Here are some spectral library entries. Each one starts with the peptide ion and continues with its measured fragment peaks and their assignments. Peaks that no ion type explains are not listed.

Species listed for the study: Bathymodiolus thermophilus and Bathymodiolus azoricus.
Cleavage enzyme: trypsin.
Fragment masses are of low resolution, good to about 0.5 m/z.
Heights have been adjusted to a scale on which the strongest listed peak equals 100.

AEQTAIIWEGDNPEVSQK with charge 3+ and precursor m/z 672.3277
362.27  17 <y3>
458.71  10 <y8++>
461.35  5 <y4>
501.32  13 <b5>
596.32  10 <b6-H2O>
614.34  45 <b6>
615.33  17 <b6 iso1>
644.74  32 <y11++>
687.52  9 <y6>
701.55  100 <y12++>
704.53  9 <b13-H2O++>
727.42  17 <b7>
728.47  6 <b7 iso1>
758.13  15 <y13++>
827.59  12 <b15++>
913.53  8 <b8>
973.53  6 <y9>
974.46  4 <y9 iso1>
1102.52  8 <y10>
1103.44  5 <y10 iso1>
Conf.: 0.99

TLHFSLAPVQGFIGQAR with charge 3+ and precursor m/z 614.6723
346.34  7 <y6++>
425.54  8 <b8-H2O++>
431.38  82 <y4>
432.39  13 <y4 iso1>
434.56  20 <b8++>
438.93  20 <y8++>
483.76  16 <b9++>
537.09  53 <y10++>
538.99  8 <b10-H2O++>
544.43  45 <y5>
545.47  8 <y5 iso1>
547.78  40 <b10++>
572.59  15 <y11++>
576.57  29 <b11++>
650.12  65 <b12++>
691.53  15 <y6>
697.60  33 <b13-H2O++>
699.59  10 <b6>
706.66  100 <b13++>
734.96  16 <b14++>
748.52  63 <y7>
749.58  25 <y7 iso1>
770.53  53 <b7>
771.65  12 <b7 iso1>
798.91  14 <b15++>
834.73  14 <b16++>
876.63  15 <y8>
966.52  14 <b9>
1094.66  5 <b10>
Conf.: 0.99

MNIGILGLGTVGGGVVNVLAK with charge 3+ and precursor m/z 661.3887
246.21  4 <b2>
359.33  8 <b3>
428.98  9 <y9++>
430.33  7 <y4>
506.96  12 <y11++>
512.37  23 <b5-NH3>
513.39  9 <b5-NH3 iso1>
526.41  71 <y5-H2O or b11-H2O++>
529.34  39 <b5>
530.40  10 <b5 iso1>
535.55  8 <b11++>
544.38  18 <y5>
545.32  6 <y5 iso1>
555.12  10 <b12-H2O++>
563.94  15 <b12++>
583.43  9 <b13-H2O++>
586.01  23 <y13++>
621.04  11 <b14++>
625.45  11 <y6-H2O or b6-NH3>
642.43  20 <b6 or y14++>
643.50  98 <y6>
644.47  29 <y6 iso1>
699.48  5 <b7>
727.67  63 <y16++>
742.48  16 <y7>
743.59  6 <y7 iso1>
799.58  31 <y8>
800.72  9 <y8 iso1>
812.65  39 <y18++>
826.72  59 <b18++>
856.58  36 <y9>
857.67  17 <y9 iso1>
874.18  13 <b19-H2O++>
883.26  100 <b19++>
913.63  89 <y10>
914.62  44 <y10 iso1>
918.71  20 <b20++>
970.66  9 <b10>
1012.74  5 <y11>
1069.71  4 <b11>
1240.70  7 <b14>
1241.72  7 <b14 iso1>
Conf.: 0.99

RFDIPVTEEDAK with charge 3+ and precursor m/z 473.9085
218.21  24 <y2>
315.34  100 <b5++>
346.80  52 <y6++>
364.79  24 <b6++>
415.55  30 <b7++>
419.36  11 <b3>
420.31  4 <b3 iso1>
435.97  25 <y8-H2O++>
444.94  61 <y8++>
462.14  15 <y4>
463.17  4 <y4 iso1>
468.08  14 <precursor-H2O+++>
532.27  86 <b4>
533.21  30 <b4 iso1>
591.33  26 <y5>
592.96  85 <b10-H2O++>
692.49  73 <y6>
693.41  15 <y6 iso1>
728.60  23 <b6>
729.58  9 <b6 iso1>
791.56  10 <y7>
Conf.: 0.99

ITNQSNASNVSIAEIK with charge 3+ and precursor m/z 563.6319
260.31  6 <y2>
365.33  8 <b7++>
389.35  6 <y3>
456.75  10 <b9-H2O++>
457.35  10 <b4>
460.38  20 <y4>
461.41  5 <y4 iso1>
465.85  9 <b9++>
480.83  9 <y9++>
515.36  98 <b10++>
550.00  20 <b11-H2O++>
573.45  21 <y5>
574.47  4 <y5 iso1>
606.49  19 <b12-H2O++>
658.47  9 <b6>
660.48  100 <y6>
661.45  15 <y6 iso1>
712.41  4 <b7-NH3>
729.33  16 <b7>
730.26  3 <b7 iso1>
759.51  16 <y7>
760.62  4 <y7 iso1>
816.46  4 <b8>
873.52  11 <y8>
874.61  4 <y8 iso1>
930.46  18 <b9>
931.51  6 <b9 iso1>
960.67  3 <y9>
961.55  2 <y9 iso1>
Conf.: 0.99